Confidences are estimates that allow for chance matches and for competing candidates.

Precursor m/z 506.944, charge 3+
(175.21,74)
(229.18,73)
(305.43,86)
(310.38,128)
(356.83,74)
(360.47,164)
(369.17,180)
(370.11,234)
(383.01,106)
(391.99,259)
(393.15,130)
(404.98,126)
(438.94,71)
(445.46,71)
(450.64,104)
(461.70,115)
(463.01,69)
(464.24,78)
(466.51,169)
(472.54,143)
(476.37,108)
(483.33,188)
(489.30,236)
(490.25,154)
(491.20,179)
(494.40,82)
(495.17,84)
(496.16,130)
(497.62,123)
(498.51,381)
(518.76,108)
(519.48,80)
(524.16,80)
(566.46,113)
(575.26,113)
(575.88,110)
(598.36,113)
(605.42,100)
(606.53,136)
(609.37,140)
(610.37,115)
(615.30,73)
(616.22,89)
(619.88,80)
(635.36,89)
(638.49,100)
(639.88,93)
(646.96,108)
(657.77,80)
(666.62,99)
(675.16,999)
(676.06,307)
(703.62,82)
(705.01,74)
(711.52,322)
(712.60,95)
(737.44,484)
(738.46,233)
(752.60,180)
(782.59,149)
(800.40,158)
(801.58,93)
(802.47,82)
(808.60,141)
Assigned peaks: y2 +YK = 310.38; y4 +AI = 494.40; y5 +D = 609.37; y6 +Q = 737.44; y7 +A = 808.60; y7^2 = 404.98; y9^2 +DL = 518.76; y12^2 +AQI = 675.16; b5 = 483.33; b6 +D = 598.36; b7 +L = 711.52; b8 +A = 782.59; b8^2 = 391.99; b12^2 = 605.42; y4-18 = 476.37; b7 13C = 712.60; y6 13C = 738.46
ID: GIAQIDLAQDAIYK
Reliability: secure
Monoisotopic mass: 1517.8090 Da | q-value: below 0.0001 | Residues the ladder does not order: G1-I2, A3-I5, A11-I12, Y13-K14

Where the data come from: Species in the dataset: Bathymodiolus thermophilus and Bathymodiolus azoricus. Sample conditions: material: gill tissue. Peptides were generated by digestion with trypsin. The fragment scans are low resolution (about ±0.5 m/z).